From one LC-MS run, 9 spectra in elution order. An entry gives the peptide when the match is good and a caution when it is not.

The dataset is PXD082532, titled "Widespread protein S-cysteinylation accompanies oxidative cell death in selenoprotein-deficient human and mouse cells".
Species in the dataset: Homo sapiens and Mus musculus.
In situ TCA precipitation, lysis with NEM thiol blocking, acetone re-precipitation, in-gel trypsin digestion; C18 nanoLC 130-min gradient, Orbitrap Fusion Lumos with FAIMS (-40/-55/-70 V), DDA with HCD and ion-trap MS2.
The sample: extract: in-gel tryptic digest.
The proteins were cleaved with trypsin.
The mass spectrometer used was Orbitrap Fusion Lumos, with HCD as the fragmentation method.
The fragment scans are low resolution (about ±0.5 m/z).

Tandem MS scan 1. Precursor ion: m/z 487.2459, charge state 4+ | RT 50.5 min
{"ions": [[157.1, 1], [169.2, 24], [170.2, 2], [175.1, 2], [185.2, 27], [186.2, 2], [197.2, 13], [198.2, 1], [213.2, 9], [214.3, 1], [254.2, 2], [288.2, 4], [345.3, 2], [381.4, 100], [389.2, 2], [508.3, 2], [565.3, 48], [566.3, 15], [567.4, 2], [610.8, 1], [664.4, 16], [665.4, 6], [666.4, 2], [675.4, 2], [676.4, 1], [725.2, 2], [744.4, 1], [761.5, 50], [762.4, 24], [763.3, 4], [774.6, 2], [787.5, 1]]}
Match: [+26.0157]-TGTIVVEGHELHDEDIR [35%]
Peaks accounted for:
288.2  y2+
185.2  b2+
381.4  b4-H2O+

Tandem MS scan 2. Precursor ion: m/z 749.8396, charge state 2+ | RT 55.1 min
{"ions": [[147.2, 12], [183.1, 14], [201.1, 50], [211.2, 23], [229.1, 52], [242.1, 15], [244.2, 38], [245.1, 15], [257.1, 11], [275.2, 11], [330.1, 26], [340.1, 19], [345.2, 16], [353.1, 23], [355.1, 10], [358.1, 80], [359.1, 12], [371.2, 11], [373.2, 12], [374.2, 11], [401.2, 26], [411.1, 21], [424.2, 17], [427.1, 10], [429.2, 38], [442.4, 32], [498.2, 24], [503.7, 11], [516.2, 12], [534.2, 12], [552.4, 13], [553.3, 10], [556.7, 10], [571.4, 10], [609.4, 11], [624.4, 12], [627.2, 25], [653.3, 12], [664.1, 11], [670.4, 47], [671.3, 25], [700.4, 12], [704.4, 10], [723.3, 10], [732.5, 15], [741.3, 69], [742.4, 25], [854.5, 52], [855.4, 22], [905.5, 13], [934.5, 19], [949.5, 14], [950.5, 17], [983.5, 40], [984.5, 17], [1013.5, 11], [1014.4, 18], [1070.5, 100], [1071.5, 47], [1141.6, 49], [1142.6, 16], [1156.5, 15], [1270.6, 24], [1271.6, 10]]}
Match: [+42.0106]-ADEASELAC[+125.0477]PTPK [80%]
Peaks accounted for:
147.2  y1+
244.2  y2+
345.2  y3+
442.4  y4+
670.4  y5+
371.2  y6++
854.5  y7+
983.5  y8+
1070.5  y9+
1141.6  y10+
571.4  y10++
1270.6  y11+
229.1  b2+
358.1  b3+
429.2  b4+
516.2  b5+
653.3  y5-NH3+
211.2  b2-H2O+
340.1  b3-H2O+
411.1  b4-H2O+
498.2  b5-H2O+
627.2  b6-H2O+
201.1  a2+
330.1  a3+
401.2  a4+
359.1  b3+ 13C
671.3  y5+ 13C
855.4  y7+ 13C
984.5  y8+ 13C
1071.5  y9+ 13C
1142.6  y10+ 13C
1271.6  y11+ 13C

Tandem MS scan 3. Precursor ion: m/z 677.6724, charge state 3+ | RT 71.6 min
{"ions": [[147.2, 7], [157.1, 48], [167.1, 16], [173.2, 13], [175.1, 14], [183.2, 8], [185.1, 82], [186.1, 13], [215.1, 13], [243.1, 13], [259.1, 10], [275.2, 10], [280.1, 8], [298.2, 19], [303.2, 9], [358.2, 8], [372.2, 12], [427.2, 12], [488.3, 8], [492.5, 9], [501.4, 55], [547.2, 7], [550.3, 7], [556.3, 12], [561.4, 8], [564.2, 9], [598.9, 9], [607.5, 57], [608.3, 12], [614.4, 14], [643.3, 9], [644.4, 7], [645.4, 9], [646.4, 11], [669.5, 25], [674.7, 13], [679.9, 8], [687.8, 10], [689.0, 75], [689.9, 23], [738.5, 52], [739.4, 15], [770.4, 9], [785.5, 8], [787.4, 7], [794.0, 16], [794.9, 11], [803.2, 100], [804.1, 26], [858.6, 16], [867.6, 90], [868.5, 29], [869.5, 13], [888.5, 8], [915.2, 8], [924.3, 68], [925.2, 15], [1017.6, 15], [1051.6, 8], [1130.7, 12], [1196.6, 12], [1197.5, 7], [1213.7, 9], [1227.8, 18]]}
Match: [+42.0106]-AALEEVYPDLTPEETRR [70%]
Peaks accounted for:
175.1  y1+
561.4  y4+
787.4  y6+
888.5  y7+
501.4  y8++
1213.7  y10+
607.5  y10++
689.0  y11++
738.5  y12++
803.2  y13++
867.6  y14++
924.3  y15++
185.1  b2+
298.2  b3+
427.2  b4+
556.3  b5+
770.4  y6-NH3+
679.9  y11-H2O++
794.0  y13-H2O++
858.6  y14-H2O++
167.1  b2-H2O+
157.1  a2+ or y1-H2O+

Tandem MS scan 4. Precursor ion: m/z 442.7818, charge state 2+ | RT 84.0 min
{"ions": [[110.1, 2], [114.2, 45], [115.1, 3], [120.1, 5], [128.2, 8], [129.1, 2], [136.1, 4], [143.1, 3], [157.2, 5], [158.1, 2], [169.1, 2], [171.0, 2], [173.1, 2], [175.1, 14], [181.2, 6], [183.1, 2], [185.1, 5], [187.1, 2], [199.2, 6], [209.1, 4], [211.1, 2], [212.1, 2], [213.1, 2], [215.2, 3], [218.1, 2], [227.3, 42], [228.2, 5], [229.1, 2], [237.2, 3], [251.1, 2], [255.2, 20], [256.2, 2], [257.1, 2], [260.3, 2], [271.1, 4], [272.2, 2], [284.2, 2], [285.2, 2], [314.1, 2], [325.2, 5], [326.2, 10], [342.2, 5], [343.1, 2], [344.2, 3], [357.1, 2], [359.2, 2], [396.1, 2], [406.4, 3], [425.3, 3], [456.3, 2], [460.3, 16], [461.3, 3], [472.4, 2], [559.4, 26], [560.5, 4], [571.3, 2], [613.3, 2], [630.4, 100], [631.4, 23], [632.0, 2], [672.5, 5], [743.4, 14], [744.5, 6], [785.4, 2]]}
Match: [+42.0106]-VLAVTAIR [85%]
Intensity explained: 71%; Bond coverage: 6 of 7
Peaks accounted for:
175.1  y1+
359.2  y3+
460.3  y4+
559.4  y5+
630.4  y6+
743.4  y7+
255.2  b2+
326.2  b3+
425.3  b4+
342.2  y3-NH3+
613.3  y6-NH3+
237.2  b2-H2O+
114.2  a1+
227.3  a2+
461.3  y4+ 13C
560.5  y5+ 13C
631.4  y6+ 13C
744.5  y7+ 13C

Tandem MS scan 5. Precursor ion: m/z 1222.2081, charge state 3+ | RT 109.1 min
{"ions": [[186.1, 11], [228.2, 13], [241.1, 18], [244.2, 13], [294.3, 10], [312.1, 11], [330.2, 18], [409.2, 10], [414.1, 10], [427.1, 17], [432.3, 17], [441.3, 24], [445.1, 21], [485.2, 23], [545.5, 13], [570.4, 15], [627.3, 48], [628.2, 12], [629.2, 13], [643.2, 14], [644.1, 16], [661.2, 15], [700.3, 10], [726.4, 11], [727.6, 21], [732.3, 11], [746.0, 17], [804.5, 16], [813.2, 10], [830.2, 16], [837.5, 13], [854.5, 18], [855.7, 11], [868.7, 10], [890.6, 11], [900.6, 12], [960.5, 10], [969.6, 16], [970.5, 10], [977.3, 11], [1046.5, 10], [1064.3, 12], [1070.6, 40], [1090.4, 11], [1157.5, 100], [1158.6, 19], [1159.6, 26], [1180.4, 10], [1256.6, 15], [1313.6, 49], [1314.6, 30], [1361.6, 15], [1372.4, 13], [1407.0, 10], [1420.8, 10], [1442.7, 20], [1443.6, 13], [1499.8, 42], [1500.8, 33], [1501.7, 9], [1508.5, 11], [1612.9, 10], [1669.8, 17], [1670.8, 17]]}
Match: [+42.0106]-TDADSESDNSDNNTIFVQGLGEGVSTDQVGEFFK [60%]
Peaks accounted for:
294.3  y2+
441.3  y3+
570.4  y4+
627.3  y5+
726.4  y6+
854.5  y7+
969.6  y8+
485.2  y8++
1070.6  y9+
1157.5  y10+
1256.6  y11+
1313.6  y12+
1442.7  y13+
1499.8  y14+
1669.8  y16+
330.2  b3+
445.1  b4+
661.2  b6+
977.3  b9+
1064.3  b10+
1508.5  b14+
890.6  y17-H2O++
241.1  b2-H2O+
312.1  b3-H2O+
427.1  b4-H2O+
643.2  b6-H2O+
1046.5  b10-H2O+
1612.9  y15+ or b31++
628.2  y5+ 13C
970.5  y8+ 13C
1158.6  y10+ 13C
1314.6  y12+ 13C
1443.6  y13+ 13C
1500.8  y14+ 13C
1670.8  y16+ 13C

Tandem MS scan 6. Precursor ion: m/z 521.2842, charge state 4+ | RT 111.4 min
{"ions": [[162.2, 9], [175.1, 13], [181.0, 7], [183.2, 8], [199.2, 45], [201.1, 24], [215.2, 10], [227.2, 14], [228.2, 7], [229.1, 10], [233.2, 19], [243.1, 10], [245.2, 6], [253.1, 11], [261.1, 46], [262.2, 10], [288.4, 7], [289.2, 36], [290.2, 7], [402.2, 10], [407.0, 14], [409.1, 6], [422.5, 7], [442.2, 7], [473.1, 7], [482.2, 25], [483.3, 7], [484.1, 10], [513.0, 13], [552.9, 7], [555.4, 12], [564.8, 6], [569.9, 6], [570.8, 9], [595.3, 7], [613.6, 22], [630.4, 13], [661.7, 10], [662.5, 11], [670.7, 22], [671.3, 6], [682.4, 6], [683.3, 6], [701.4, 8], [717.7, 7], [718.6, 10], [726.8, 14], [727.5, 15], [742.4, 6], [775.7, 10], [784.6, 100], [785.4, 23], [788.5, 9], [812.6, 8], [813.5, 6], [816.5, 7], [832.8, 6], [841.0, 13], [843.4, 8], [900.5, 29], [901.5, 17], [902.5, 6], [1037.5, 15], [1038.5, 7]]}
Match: [+42.0106]-VFLIDLNSTHGTFLGHIR [75%]
Peaks accounted for:
175.1  y1+
482.2  y4+
595.3  y5+
742.4  y6+
843.4  y7+
422.5  y7++
900.5  y8+
1037.5  y9+
569.9  y10++
613.6  y11++
726.8  y13++
784.6  y14++
841.0  y15++
289.2  b2+
402.2  b3+
630.4  b5+
261.1  a2+
670.7  y12++ or b12++
483.3  y4+ 13C
901.5  y8+ 13C
1038.5  y9+ 13C

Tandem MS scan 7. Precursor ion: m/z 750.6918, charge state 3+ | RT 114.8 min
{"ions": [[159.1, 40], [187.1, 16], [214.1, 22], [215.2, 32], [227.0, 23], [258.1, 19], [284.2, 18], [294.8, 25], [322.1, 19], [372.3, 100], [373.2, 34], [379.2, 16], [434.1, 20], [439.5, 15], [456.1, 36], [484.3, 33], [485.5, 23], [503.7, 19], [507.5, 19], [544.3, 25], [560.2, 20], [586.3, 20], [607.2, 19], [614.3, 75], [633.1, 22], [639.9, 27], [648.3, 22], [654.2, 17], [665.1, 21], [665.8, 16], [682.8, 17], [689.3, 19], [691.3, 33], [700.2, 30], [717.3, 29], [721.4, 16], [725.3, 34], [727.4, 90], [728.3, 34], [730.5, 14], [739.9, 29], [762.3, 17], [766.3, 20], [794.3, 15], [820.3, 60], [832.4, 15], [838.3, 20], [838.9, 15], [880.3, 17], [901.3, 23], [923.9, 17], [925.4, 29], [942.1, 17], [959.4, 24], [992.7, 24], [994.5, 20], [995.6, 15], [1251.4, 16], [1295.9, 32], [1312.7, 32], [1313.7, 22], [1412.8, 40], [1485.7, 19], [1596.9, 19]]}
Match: FM[+15.9949]VDTDIVGC[+125.0477]NWLELPAGK picked at isotope +1 [98%]
Intensity explained: 34%; Bond coverage: 7 of 18
Peaks accounted for:
372.3  y4+
614.3  y6+
727.4  y7+
1312.7  y11+
725.3  b6+
838.3  b7+
994.5  b9+
820.3  y14++ or b7-H2O+
159.1  imm W
373.2  y4+ 13C
728.3  y7+ 13C
995.6  b9+ 13C
1313.7  y11+ 13C

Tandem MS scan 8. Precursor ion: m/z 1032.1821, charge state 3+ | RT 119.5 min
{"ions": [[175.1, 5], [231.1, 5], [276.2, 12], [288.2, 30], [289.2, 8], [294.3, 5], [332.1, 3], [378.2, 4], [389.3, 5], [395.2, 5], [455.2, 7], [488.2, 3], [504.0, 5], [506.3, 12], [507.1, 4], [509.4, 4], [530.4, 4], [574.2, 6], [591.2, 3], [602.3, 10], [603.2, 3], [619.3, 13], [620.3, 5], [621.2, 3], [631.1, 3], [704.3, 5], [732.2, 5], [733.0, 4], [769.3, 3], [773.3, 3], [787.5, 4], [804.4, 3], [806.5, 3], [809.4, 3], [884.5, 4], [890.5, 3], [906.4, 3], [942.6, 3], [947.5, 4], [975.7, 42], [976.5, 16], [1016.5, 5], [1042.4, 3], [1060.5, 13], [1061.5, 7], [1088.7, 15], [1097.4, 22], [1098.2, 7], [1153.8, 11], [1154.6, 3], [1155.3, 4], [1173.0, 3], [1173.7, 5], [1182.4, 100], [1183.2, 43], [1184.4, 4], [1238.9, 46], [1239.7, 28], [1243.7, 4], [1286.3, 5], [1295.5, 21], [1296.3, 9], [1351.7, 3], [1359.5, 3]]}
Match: N[+0.9840]DFQLIGIQDGYLSLLQDSGEVREDLR [85%]
Intensity explained: 55%; Bond coverage: 12 of 26
Peaks accounted for:
175.1  y1+
288.2  y2+
787.5  y6+
1060.5  y9+
975.7  y17++
1097.4  y19++
1153.8  y20++
1182.4  y21++
1238.9  y22++
1295.5  y23++
231.1  b2+
378.2  b3+
506.3  b4+
619.3  b5+
488.2  b4-H2O+
884.5  b8-H2O+
704.3  a6+
507.1  b4+ 13C
620.3  b5+ 13C

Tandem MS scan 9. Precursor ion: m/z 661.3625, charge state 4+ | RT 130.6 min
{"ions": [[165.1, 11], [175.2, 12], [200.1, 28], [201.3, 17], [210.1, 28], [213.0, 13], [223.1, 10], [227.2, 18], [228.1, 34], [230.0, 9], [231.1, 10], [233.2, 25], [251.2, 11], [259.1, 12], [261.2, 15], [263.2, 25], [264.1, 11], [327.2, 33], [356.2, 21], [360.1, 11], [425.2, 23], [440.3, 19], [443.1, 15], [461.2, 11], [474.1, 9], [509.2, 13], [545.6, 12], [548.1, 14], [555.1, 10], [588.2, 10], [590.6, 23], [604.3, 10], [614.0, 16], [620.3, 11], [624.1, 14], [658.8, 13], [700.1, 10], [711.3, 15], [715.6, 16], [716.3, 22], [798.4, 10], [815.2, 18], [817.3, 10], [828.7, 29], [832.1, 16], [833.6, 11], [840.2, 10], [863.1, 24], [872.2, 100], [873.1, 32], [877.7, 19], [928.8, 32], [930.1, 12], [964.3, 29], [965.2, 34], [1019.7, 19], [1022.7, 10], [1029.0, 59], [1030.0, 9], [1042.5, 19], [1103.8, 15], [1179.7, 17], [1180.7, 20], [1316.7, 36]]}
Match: [+42.0106]-NAVLFEAISLIIHHDSEPNLLVR [80%]
Peaks accounted for:
175.2  y1+
1042.5  y9+
1179.7  y10+
1316.7  y11+
658.8  y11++
715.6  y12++
828.7  y14++
872.2  y15++
928.8  y16++
964.3  y17++
1029.0  y18++
228.1  b2+
327.2  b3+
440.3  b4+
716.3  b6+
863.1  y15-H2O++
1019.7  y18-H2O++
210.1  b2-H2O+
200.1  a2+